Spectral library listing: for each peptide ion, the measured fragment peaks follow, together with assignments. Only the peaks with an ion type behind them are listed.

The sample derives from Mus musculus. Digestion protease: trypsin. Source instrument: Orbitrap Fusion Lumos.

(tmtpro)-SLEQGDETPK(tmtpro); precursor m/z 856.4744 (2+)
305.217  22.1 <cleaved tag>;
392.248  51.0 <b1>;
451.323  15.8 <y1>;
505.332  15.3 <b2>;
548.375  100.0 <y2>;
606.380  15.4 <a3>;
634.380  33.2 <b3>;
649.427  21.0 <y3>;
762.440  28.4 <b4>;
778.468  15.3 <y4>;
819.460  16.7 <b5>;
934.481  34.3 <b6>;
1063.526  37.2 <b7>;
1146.564  14.0 <b8-H2O>;
1164.579  13.9 <b8>
Confidence in the match: 99%

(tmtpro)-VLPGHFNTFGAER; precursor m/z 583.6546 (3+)
102.056  1.5 <immonium E>;
110.072  100.0 <immonium H>;
112.088  1.7 <immonium R-NH3>;
120.081  9.9 <immonium F>;
155.082  1.5 <internal PG>;
158.094  2.7 <y1-NH3>;
167.094  2.6 <internal GH-CO>;
175.120  16.7 <y1>;
195.089  1.8 <internal GH>;
257.142  3.0 <internal HF-CO>;
262.120  2.4 <internal FN>;
285.136  1.5 <internal HF>;
287.138  2.6 <y2-NH3>;
292.141  2.9 <internal PGH>;
305.215  6.6 <cleaved tag>;
376.290  8.0 <a1>;
404.285  32.3 <b1>;
404.757  4.2 <b5^2+>;
415.196  2.0 <y4-NH3>;
432.221  5.5 <y4>;
439.212  1.5 <internal PGHF>;
489.373  1.5 <a2>;
517.369  31.7 <b2>;
539.760  1.5 <y9^2+>;
540.259  1.9 <y9^2+ iso1>;
562.270  1.7 <y5-NH3>;
576.829  1.5 <b8-H2O^2+>;
579.293  6.7 <y5>;
614.426  2.2 <b3>;
643.450  2.6 <a4>;
671.444  34.8 <b4>;
680.339  7.4 <y6>;
777.360  4.3 <y7-NH3>;
794.382  20.5 <y7>;
941.452  14.6 <y8>;
1135.543  2.7 <y10>;
1232.584  5.7 <y11>;
1233.588  7.0 <y11 iso1>
Confidence in the match: 99%